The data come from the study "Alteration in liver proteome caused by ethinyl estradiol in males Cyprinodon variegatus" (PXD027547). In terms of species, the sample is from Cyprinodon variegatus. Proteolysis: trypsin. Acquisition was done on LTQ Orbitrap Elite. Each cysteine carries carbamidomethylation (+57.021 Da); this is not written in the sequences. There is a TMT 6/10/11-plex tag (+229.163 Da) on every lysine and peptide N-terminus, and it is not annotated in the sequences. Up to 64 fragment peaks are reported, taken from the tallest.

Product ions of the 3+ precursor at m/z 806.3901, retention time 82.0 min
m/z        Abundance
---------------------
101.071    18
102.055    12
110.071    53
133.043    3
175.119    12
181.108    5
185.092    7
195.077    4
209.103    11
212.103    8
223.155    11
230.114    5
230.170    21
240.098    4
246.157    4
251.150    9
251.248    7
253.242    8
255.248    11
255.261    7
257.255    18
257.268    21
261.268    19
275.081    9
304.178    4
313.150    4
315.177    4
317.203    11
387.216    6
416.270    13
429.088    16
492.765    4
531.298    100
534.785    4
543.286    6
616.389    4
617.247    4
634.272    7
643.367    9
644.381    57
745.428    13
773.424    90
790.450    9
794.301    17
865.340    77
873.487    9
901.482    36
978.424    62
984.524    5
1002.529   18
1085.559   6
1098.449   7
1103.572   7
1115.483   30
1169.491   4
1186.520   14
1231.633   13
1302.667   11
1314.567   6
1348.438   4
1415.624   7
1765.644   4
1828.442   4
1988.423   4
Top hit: SVDLEQTTQAHLACNCNAR
ID confidence: 99%
Lower-ranked matches: n/a
Mods: only the fixed ones; Calculated mass: 2416.1426 Da; Explained intensity: 81%; Bonds covered: 16 of 18; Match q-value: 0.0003; Protein match: VWFD domain-containing protein (A0A3Q2DQU0); Location: 109-127; Taxon: Cyprinodon variegatus; Neutral mass: 2416.148 Da
Peak annotations: imm Q 101.071 | imm E 102.055 | imm H 110.071 | imm C(cam) 133.043 | y1 175.119 | AH-CO internal 181.108 | AH internal 209.103 | QT-H2O internal 212.103 | HL-CO internal 223.155 | QT internal 230.114 | tag ion 230.170 | y2 246.157 | HL internal 251.150 | CN internal 275.081 | b1 317.203 | b2 416.270 | b3 531.298 | a4 616.389 | y5-NH3 617.247 | y5 634.272 | b4 644.381 | a5 745.428 | b5 773.424 | y6 794.301 | y7 865.340 | a6 873.487 | b6 901.482 | y8 978.424 | b7-H2O 984.524 | b7 1002.529 | b8-H2O 1085.559 | y9-NH3 1098.449 | b8 1103.572 | y9 1115.483 | y10-NH3 1169.491 | y10 1186.520 | b9 1231.633 | b10 1302.667 | y11 1314.567 | y12 1415.624